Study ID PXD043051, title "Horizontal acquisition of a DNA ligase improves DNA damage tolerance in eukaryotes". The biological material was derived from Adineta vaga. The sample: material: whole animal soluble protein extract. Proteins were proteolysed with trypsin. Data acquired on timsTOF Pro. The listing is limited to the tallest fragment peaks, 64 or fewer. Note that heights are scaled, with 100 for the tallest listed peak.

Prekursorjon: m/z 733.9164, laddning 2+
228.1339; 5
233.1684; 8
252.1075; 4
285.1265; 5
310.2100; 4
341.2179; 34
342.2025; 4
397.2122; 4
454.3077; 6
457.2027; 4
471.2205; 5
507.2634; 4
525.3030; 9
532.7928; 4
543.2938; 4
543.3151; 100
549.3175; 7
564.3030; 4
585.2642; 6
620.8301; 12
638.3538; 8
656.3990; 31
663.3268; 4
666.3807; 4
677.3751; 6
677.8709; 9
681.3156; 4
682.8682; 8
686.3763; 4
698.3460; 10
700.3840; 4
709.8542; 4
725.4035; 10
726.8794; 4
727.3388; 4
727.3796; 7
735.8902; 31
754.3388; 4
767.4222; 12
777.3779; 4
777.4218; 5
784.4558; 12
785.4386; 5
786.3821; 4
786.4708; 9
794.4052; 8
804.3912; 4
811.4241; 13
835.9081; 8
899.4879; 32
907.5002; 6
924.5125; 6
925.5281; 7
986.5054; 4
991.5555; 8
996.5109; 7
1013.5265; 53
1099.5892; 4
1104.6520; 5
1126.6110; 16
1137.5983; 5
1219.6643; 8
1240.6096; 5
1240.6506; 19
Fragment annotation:
y5+: 543.3151
y9+: 1013.5265
b3+: 341.2179
y8+: 899.4879
y6+: 656.3990
y11+: 1240.6506
y10+: 1126.6110
b7+: 811.4241
y7+: 784.4558
y11++: 620.8301
y7-NH3+: 767.4222
precursor-NH3++: 725.4035
y5-H2O+: 525.3030
y12++ M+1: 677.8709
b7-NH3+: 794.4052
y9-NH3+: 996.5109
b8-NH3+: 907.5002
b4+: 454.3077
b8+: 924.5125
y12++: 677.3751
internal INDQ: 471.2205
internal LN: 228.1339
internal NIND: 457.2027
y9++: 507.2634
Possible sequences:
* LLNINDQLPADLK 99%
Mods: none
Measured neutral mass: 1465.818 Da
Residues whose order the peaks leave open: P9-K13